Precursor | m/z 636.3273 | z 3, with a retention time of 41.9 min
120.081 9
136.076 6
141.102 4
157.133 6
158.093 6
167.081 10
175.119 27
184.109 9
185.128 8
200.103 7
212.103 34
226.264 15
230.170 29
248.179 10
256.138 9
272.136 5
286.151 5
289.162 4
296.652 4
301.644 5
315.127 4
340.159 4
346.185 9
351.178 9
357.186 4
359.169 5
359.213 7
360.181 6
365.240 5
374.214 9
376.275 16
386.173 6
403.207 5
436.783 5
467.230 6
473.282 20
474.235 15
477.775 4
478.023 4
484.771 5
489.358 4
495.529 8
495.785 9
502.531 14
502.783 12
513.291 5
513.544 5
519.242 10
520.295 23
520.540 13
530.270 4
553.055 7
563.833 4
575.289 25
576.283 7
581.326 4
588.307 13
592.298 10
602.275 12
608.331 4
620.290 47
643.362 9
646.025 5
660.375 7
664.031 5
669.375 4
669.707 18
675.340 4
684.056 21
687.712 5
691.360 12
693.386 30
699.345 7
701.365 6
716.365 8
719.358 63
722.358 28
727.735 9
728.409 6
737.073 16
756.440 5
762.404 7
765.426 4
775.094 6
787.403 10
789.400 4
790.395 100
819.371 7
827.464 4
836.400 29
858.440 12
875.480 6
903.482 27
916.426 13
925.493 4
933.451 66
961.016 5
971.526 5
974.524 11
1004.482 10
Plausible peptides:
  (+229.16)-EC(+57.02)TVALAPNFTANNR (near certain, 99%)
Precursor mass error: +1.6 ppm
Bonds covered: 13 of 14
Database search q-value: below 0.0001
Source protein: Centrosomal protein of 131 kDa (CEP131, Q9UPN4)
Species: Homo sapiens
Measured neutral mass: 1905.960 Da
Residues the ladder does not order: T11-A12
Annotated peaks: b5 790.395 | y8 933.451 | b4 719.358 | b3 620.290 | internal PN 212.103 | whole tag 230.170 | y7 836.400 | y6 722.358 | b6 903.482 | y1 175.119 | y5 575.289 | y8-NH3 916.426 | b3-H2O 602.275 | a4 691.360 | b7 974.524 | y9 1004.482 | a3 592.298 | b2 519.242 | immonium F 120.081 | internal PN-CO 184.109 | internal AL 185.128 | y7-NH3 819.371 | a5 762.404 | b1 359.213 | y8^2 467.230 | y1-NH3 158.093 | y3-NH3 386.173 | internal AL-CO 157.133 | a6 875.480 | internal PNF 359.169 | y2-NH3 272.136 | y3 403.207 | y2 289.162

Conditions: Derived from Homo sapiens. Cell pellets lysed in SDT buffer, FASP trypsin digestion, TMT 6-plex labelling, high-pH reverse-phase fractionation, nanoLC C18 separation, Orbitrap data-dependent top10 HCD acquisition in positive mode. Digestion: trypsin. Acquisition details: instrument Orbitrap Fusion, fragmentation HCD.